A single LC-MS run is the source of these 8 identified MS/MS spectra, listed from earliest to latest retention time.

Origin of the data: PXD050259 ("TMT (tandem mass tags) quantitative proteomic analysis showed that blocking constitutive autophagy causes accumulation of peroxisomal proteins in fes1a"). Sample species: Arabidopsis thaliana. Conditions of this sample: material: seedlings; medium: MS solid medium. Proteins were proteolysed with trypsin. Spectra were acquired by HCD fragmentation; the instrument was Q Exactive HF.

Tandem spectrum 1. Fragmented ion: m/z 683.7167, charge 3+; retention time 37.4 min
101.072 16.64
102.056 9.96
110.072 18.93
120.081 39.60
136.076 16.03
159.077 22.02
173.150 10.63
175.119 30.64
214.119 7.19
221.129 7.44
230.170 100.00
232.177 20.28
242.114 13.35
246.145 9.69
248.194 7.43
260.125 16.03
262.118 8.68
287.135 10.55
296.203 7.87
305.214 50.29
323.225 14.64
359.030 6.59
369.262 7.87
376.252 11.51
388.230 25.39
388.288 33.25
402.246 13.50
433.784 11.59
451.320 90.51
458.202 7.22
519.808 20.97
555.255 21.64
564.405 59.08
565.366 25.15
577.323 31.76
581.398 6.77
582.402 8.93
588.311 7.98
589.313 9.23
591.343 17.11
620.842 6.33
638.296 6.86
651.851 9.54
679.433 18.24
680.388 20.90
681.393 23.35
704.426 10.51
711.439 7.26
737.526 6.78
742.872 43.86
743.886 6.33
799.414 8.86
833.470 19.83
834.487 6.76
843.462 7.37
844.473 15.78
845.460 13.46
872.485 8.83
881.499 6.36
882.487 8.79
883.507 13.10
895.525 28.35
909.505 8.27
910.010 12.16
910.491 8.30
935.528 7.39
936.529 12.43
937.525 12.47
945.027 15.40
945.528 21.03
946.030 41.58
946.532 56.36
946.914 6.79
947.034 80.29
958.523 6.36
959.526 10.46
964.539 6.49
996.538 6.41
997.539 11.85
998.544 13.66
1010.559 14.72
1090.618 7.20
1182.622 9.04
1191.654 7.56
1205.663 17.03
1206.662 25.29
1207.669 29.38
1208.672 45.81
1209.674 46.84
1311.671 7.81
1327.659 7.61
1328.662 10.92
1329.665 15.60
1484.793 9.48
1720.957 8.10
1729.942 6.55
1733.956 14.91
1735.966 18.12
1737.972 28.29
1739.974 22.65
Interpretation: [TMTpro]-K[TMTpro]EGDDSEDLK[TMTpro] via the M+1 peak
P(correct): 99%
Share of listed intensity explained: 20%
Matched peaks:
- imm(E), 102.056
- whole tag, 305.214
- b1++, 369.262
- b2++, 433.784
- y1, 451.320
- b4++, 519.808
- y2, 564.405
- b5++, 577.323
- b6++, 620.842
- y3, 679.433
- b8++, 742.872
- b9++, 799.414

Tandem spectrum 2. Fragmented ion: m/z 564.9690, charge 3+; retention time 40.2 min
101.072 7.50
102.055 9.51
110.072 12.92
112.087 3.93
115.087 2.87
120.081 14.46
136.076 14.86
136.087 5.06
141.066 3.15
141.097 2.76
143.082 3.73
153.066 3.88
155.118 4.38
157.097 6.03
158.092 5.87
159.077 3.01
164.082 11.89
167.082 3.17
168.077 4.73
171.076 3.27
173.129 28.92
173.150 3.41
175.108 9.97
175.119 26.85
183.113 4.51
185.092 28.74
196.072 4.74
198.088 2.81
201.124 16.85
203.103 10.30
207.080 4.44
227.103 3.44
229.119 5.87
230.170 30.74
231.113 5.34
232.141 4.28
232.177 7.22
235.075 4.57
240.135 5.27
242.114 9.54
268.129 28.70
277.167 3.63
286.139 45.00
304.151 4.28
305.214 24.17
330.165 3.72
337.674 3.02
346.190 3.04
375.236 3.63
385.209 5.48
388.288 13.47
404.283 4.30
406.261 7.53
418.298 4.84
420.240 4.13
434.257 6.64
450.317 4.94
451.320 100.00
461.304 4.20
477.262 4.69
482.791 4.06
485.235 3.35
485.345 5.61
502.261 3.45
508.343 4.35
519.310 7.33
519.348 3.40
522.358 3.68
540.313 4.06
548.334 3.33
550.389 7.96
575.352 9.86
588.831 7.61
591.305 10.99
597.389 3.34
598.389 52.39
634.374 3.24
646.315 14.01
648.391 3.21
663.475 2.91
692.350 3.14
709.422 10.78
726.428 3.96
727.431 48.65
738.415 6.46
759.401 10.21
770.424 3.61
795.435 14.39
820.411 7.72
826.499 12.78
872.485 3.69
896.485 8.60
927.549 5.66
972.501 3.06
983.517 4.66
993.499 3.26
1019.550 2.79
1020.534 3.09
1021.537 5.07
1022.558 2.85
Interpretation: [TMTpro]-DGNTQILGSPTER via the M+1 peak
P(correct): 90%
Share of listed intensity explained: 16%
Matched peaks:
- imm(Q), 101.072
- imm(E), 102.055
- imm(R-NH3), 112.087
- y1-NH3, 158.092
- y1, 175.119
- whole tag, 305.214
- b1, 420.240
- b2, 477.262
- y4-NH3, 485.235
- y4, 502.261
- b3, 591.305
- y6, 646.315
- b4, 692.350
- y7, 759.401
- b5, 820.411
- y8, 872.485
- y9-NH3, 983.517

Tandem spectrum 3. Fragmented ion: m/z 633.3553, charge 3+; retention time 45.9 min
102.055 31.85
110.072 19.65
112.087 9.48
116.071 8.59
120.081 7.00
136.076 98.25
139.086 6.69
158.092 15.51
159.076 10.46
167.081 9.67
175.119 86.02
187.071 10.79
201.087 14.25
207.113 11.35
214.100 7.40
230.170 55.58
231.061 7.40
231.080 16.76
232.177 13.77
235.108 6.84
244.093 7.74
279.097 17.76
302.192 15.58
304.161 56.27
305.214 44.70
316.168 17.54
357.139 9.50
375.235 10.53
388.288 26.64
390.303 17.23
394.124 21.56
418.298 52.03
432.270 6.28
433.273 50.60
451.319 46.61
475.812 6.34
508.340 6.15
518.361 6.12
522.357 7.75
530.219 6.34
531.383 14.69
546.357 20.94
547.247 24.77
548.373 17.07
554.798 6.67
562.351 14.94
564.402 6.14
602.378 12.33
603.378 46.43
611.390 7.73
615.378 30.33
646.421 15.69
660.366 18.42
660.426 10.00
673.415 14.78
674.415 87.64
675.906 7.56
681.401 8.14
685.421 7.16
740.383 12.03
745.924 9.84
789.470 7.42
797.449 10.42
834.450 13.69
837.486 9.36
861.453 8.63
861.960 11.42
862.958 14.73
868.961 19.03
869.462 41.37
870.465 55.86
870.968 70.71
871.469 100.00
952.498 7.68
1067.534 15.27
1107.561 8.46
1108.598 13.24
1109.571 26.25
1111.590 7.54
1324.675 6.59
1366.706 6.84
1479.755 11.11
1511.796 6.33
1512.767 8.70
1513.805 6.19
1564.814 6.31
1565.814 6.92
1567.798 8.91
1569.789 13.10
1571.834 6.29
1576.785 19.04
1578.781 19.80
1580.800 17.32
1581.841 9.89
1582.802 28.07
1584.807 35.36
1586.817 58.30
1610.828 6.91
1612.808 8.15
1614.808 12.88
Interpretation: [TMTpro]-IIEEK[TMTpro]ENEER via the M+1 peak
P(correct): 99%
Share of listed intensity explained: 23%
Matched peaks:
- imm(E), 102.055
- imm(R-NH3), 112.087
- y1-NH3, 158.092
- y1, 175.119
- y2, 304.161
- whole tag, 305.214
- a1, 390.303
- b1, 418.298
- y4-NH3, 530.219
- b2, 531.383
- y4, 547.247
- y6++, 554.798
- b5-H2O++, 602.378
- b5++, 611.390
- b3, 660.426
- b6++, 675.906
- y9++, 740.383
- b4, 789.470
- b8++, 797.449
- b9++, 861.960
- y6, 1108.598
- y9, 1479.755

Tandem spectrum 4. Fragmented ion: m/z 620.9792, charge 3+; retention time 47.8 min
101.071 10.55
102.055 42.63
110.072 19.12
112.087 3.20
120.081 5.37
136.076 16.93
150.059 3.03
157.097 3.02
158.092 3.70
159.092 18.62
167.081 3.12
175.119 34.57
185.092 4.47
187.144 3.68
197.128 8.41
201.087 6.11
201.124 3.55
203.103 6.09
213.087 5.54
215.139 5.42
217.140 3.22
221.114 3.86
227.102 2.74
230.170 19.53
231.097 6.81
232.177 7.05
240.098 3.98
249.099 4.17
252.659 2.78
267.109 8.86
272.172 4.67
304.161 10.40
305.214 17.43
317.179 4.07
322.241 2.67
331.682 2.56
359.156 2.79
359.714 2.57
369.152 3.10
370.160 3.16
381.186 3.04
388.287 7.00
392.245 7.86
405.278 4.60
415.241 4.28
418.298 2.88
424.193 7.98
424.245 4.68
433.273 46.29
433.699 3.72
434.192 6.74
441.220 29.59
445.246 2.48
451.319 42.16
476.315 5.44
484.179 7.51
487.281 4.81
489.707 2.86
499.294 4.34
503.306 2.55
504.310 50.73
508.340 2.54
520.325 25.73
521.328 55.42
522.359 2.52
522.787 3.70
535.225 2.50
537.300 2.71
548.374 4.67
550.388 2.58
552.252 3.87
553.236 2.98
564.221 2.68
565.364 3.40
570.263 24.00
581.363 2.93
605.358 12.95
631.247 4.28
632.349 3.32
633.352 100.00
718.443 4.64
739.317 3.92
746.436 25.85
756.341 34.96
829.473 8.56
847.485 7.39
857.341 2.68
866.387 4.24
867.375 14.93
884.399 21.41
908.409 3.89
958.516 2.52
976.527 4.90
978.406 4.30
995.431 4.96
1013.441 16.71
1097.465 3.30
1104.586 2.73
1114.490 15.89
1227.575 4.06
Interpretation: [TMTpro]-QAELTEQWEHER via the M+1 peak
P(correct): 99%
Share of listed intensity explained: 69%
Matched peaks:
- imm(Q), 101.071
- imm(E), 102.055
- imm(H), 110.072
- imm(R-NH3), 112.087
- y1-NH3, 158.092
- imm(W), 159.092
- y1, 175.119
- internal LT-CO, 187.144
- internal LT-H2O, 197.128
- internal AE, 201.087
- internal TE-CO, 203.103
- internal TE-H2O, 213.087
- internal LT, 215.139
- y3++, 221.114
- internal TE, 231.097
- internal EH-H2O, 249.099
- internal EH, 267.109
- y2, 304.161
- whole tag, 305.214
- internal TEQ, 359.156
- y5-NH3++, 370.160
- a1, 405.278
- y3-NH3, 424.193
- b1, 433.273
- y6-H2O++, 433.699
- y6-NH3++, 434.192
- y3, 441.220
- a2, 476.315
- b2-NH3, 487.281
- b2, 504.310
- y4-H2O, 552.252
- y4-NH3, 553.236
- y4, 570.263
- a3, 605.358
- b3, 633.352
- a4, 718.443
- y5-NH3, 739.317
- b4, 746.436
- y5, 756.341
- b5-H2O, 829.473
- b5, 847.485
- y6-H2O, 866.387
- y6-NH3, 867.375
- y6, 884.399
- b6-H2O, 958.516
- b6, 976.527
- y7-H2O, 995.431
- y7, 1013.441
- y8-NH3, 1097.465
- b7, 1104.586
- y8, 1114.490
- y9, 1227.575

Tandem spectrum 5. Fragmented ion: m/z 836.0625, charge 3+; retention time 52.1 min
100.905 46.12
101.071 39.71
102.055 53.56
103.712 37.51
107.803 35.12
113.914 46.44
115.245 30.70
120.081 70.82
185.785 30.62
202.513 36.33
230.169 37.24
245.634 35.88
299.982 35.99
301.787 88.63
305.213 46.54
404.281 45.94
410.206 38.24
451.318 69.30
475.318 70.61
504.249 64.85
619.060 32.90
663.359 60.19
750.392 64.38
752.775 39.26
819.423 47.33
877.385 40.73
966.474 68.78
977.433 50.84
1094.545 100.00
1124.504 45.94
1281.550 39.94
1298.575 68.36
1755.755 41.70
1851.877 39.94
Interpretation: [TMTpro]-VSGDSSEQISSFTNEESQNR via the M+1 peak
P(correct): 90%
Share of listed intensity explained: 53%
Matched peaks:
- imm(Q), 101.071
- imm(E), 102.055
- imm(F), 120.081
- whole tag, 305.213
- b1, 404.281
- y4, 504.249
- b4, 663.359
- b5, 750.392
- b6-H2O, 819.423
- b7, 966.474
- y8, 977.433
- b8, 1094.545
- y9, 1124.504
- y11-NH3, 1281.550
- y11, 1298.575
- y15, 1755.755

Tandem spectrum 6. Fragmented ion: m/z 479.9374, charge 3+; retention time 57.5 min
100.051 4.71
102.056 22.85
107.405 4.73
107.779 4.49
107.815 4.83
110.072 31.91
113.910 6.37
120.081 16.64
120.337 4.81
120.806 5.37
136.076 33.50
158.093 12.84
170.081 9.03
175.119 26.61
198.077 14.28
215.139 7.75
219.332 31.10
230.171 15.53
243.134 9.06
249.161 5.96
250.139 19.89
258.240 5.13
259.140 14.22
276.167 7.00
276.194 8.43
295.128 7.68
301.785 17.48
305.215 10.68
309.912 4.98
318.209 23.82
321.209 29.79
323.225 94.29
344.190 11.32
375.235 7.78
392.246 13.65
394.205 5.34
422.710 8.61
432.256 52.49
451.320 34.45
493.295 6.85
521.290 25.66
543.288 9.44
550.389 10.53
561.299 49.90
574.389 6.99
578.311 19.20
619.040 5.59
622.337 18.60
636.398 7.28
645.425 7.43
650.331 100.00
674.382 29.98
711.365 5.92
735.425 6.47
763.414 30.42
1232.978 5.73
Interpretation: [TMTpro]-SEEILEGVTR via the M+1 peak
P(correct): 99%
Share of listed intensity explained: 46%
Matched peaks:
- imm(E), 102.056
- y1-NH3, 158.093
- y1, 175.119
- internal EI-CO, 215.139
- internal EI, 243.134
- y2-NH3, 259.140
- y2, 276.167
- whole tag, 305.215
- y3, 375.235
- b1, 392.246
- y4, 432.256
- a2, 493.295
- b2, 521.290
- y5-H2O, 543.288
- y5, 561.299
- a3, 622.337
- b3, 650.331
- y6, 674.382
- a4, 735.425
- b4, 763.414

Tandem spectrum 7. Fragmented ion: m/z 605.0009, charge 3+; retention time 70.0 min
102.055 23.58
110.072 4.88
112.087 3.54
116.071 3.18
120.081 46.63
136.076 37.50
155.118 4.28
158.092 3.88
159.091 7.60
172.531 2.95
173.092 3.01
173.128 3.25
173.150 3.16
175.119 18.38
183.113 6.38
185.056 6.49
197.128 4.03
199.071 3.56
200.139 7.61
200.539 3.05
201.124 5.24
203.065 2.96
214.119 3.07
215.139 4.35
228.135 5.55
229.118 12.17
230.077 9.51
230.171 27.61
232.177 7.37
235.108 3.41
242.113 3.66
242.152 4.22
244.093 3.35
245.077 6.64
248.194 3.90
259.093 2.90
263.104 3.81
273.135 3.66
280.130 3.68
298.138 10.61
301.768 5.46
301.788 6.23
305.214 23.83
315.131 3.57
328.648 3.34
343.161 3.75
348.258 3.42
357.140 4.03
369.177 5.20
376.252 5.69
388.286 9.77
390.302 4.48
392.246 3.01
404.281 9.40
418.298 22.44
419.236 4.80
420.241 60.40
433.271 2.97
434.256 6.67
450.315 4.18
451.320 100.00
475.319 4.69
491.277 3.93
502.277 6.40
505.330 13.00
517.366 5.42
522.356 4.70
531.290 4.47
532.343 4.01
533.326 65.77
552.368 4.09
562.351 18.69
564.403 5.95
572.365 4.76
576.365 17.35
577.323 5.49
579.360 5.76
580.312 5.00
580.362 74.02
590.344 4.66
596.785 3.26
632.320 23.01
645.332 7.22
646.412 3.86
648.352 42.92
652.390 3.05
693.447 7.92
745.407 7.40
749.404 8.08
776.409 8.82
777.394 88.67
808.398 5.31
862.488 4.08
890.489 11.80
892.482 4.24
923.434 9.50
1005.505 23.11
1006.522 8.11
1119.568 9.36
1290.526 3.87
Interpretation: [TMTpro]-LDDELDNIEK[TMTpro] via the M+1 peak
P(correct): 99%
Share of listed intensity explained: 49%
Matched peaks:
- imm(E), 102.055
- internal NI-CO, 200.139
- internal LD-CO, 201.124
- internal NI, 228.135
- internal LD, 229.118
- internal DN, 230.077
- internal DE, 245.077
- whole tag, 305.214
- internal LDN, 343.161
- a1, 390.302
- b1, 418.298
- y1, 451.320
- a2, 505.330
- b2, 533.326
- y2-H2O, 562.351
- y2, 580.362
- b3, 648.352
- y3, 693.447
- a4, 749.404
- b4, 777.394
- b6, 1005.505

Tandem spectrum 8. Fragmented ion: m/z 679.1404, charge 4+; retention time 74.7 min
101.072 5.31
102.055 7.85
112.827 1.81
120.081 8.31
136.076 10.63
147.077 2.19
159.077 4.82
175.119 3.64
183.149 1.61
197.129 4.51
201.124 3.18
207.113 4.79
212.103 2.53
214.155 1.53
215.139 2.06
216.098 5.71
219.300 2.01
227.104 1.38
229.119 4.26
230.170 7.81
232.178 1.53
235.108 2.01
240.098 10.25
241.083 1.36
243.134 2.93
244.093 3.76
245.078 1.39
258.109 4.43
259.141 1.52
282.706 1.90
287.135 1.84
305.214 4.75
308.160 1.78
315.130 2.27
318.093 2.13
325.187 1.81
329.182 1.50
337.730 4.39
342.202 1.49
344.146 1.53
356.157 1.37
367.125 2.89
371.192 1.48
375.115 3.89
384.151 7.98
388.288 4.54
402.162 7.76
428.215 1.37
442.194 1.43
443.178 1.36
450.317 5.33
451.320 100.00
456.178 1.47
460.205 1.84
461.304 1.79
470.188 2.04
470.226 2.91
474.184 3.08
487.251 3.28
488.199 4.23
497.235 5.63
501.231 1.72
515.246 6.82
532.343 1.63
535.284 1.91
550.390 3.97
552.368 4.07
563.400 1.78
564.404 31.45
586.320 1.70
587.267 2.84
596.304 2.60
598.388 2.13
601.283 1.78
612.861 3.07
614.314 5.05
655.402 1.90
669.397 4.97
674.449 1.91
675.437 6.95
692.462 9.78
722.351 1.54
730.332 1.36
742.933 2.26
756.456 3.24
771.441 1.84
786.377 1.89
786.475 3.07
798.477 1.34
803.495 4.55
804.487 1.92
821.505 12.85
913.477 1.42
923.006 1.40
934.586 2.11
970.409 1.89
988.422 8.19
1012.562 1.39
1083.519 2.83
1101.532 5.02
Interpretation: [TMTpro]-SK[TMTpro]VEDGIFGTSGGIGFTK[TMTpro] via the M+1 peak
P(correct): 85%
Share of listed intensity explained: 31%
Matched peaks:
- imm(E), 102.055
- imm(F), 120.081
- whole tag, 305.214
- internal VED, 344.146
- y1, 451.320
- y2, 552.368
- b6++, 612.861
- b7++, 669.397
- b8++, 742.933
- y4, 756.456
- b9++, 771.441